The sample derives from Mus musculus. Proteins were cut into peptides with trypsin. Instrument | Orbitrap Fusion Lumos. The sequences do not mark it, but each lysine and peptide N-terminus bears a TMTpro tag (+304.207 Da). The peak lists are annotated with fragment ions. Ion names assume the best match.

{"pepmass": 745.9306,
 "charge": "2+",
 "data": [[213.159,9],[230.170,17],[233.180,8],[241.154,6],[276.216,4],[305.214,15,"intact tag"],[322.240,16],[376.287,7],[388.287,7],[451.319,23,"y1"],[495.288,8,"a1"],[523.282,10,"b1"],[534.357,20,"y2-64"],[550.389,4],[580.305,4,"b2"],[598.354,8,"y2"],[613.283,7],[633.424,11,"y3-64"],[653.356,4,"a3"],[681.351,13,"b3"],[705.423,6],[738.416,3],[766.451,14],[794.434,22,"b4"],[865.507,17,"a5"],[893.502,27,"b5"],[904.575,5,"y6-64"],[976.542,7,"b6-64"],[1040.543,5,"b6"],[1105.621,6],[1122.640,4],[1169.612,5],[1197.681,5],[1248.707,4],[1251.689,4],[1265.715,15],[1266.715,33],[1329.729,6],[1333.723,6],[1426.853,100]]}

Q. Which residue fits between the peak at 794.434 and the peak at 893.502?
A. gap=99.068; residue=valine (V); residue mass=99.068

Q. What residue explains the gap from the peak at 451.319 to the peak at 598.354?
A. The gap amounts to 147.035; the matching residue is methionine (M) with oxidation at residue mass 147.035.

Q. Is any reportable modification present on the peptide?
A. Yes. To report: dioxidation on W1 and oxidation on M6.

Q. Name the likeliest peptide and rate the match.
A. W[Dioxidation]GTLVM[Oxidation]K 0.90

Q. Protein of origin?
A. Anoctamin-10 (Ano10, Q8BH79), residues 272 to 278.

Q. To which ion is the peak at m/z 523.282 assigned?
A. The ion b1 accounts for m/z 523.282: the first residue (W), charge 1+.